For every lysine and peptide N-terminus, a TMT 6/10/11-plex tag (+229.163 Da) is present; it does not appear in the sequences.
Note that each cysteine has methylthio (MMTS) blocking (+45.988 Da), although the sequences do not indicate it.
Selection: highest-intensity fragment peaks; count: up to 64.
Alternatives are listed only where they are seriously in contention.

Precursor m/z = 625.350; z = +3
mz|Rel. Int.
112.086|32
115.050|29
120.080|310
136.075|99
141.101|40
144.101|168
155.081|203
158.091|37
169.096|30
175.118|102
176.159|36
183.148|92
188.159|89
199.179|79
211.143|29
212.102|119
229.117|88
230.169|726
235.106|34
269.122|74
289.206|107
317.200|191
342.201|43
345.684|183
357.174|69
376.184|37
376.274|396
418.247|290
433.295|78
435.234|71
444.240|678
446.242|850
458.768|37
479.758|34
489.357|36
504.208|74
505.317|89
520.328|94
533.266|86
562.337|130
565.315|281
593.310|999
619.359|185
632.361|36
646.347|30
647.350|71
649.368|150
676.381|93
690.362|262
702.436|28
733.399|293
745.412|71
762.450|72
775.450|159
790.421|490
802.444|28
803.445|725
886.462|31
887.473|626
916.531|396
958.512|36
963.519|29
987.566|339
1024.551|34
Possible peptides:
1. SEFPILAPGGGGGEK (near certain)
Modifications: only the fixed ones
Molecular formula: C79[13C]8H138N18[15N]2O25
Calculated mass: 1873.0351 Da
Share of listed intensity explained: 82%
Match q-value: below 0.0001
Protein: A-kinase anchor protein 1, mitochondrial (Akap1, O88884)
Protein positions: 220-234
Observed mass: 1873.028 Da
Order not fixed by the main ion series: none
Assigned peaks: 593.310 b3, 446.242 b2, 230.169 tag ion, 803.445 b5, 444.240 y8^2, 887.473 y8, 790.421 y7, 376.274 y1, 916.531 b6, 987.566 b7, 120.080 Imm-F, 733.399 y6, 418.247 a2, 565.315 a3, 690.362 b4, 155.081 internal PG, 317.200 b1, 619.359 y4, 775.450 a5, 562.337 y3, 212.102 internal PGG, 289.206 a1, 676.381 y5, 183.148 internal PI-CO, 505.317 y2, 269.122 internal PGGG, 435.234 y8-H2O^2, 141.101 internal AP-CO, 632.361 y12-H2O^2, 958.512 y9, 479.758 y9^2, 169.096 internal AP, 115.050 internal GG, 211.143 internal PI

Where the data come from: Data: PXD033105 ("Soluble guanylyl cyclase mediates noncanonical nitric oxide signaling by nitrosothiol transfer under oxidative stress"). The study's record names Mus musculus and Rattus norvegicus. Enzyme used for proteolysis: trypsin. Acquisition instrument: Q Exactive HF.